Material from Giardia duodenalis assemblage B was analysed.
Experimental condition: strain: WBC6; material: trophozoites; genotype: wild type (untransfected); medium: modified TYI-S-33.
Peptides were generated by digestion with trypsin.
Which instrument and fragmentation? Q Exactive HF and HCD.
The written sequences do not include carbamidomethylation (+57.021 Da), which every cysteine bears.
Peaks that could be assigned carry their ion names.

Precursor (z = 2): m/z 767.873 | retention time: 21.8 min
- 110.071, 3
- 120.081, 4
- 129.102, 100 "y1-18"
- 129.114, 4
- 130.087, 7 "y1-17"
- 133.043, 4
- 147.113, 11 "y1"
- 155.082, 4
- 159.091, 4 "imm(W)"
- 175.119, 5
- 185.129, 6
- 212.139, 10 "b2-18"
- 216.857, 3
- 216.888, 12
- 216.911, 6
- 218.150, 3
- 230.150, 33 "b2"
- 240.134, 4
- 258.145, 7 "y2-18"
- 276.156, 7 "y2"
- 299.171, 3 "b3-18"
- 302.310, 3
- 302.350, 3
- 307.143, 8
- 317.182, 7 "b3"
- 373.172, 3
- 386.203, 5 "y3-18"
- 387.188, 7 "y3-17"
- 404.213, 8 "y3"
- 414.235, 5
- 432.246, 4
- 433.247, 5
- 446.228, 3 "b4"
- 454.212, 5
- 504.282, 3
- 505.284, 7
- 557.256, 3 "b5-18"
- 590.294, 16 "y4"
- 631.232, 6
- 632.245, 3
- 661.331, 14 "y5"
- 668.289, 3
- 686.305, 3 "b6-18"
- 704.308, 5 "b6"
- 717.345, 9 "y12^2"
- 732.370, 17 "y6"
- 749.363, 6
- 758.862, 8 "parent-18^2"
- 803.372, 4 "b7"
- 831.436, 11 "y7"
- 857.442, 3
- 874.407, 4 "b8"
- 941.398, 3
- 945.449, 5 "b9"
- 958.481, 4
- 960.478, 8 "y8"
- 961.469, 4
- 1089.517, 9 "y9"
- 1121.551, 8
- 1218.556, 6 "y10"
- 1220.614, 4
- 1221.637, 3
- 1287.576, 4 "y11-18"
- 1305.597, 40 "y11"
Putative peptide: TKSEEEVAAWQEK
ID confidence: very high, 99%
Intensity explained: 71%
Backbone bonds with an ion: 12 of 12
Precursor neutral mass: 1533.731 Da
Residues whose order the peaks leave open: none